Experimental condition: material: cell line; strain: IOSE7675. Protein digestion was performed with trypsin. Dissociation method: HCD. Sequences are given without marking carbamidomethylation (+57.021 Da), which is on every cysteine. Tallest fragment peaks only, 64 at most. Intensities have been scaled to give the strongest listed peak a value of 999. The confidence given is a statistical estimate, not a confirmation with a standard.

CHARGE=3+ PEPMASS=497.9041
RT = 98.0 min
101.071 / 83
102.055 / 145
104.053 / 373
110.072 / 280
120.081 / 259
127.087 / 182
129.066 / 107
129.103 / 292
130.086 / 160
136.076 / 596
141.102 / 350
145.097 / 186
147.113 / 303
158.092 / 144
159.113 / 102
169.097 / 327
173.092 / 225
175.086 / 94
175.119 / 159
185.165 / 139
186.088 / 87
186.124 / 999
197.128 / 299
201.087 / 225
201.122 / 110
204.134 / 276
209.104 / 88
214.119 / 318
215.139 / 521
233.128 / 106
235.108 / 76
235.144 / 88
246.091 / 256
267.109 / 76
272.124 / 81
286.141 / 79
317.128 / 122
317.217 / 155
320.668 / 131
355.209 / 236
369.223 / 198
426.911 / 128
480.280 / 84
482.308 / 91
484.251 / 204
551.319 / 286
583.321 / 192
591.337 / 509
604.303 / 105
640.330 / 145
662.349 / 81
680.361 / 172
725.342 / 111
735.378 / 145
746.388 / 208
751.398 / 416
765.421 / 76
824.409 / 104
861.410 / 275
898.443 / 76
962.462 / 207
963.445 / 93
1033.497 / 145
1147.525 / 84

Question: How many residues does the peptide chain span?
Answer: It has 13 residues.

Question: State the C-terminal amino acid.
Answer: Lysine, written K.

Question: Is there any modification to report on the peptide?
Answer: None.

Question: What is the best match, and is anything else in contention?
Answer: NVMNATDYVEHAK
Confidence: 0.99

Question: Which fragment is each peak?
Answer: y1 (147.113), y3 (355.209), y4 (484.251), y5 (583.321), y6 (746.388), y7 (861.410), y8 (962.462), y9 (1033.497), b2 (214.119), y1-H2O (129.103), y1-NH3 (130.086), y2-NH3 (201.122), a2 (186.124), int MNA (317.128), imm(E) (102.055), imm(M) (104.053), imm(H) (110.072), imm(Y) (136.076)

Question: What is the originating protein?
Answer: Syntaxin-2 (STX2, P32856), residues 235 to 247.

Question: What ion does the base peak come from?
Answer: m/z 186.124 = a2; the first 2 residues (NV), charge 1+, minus CO.

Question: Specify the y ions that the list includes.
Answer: y1, y3, y4, y5, y6, y7, y8 and y9.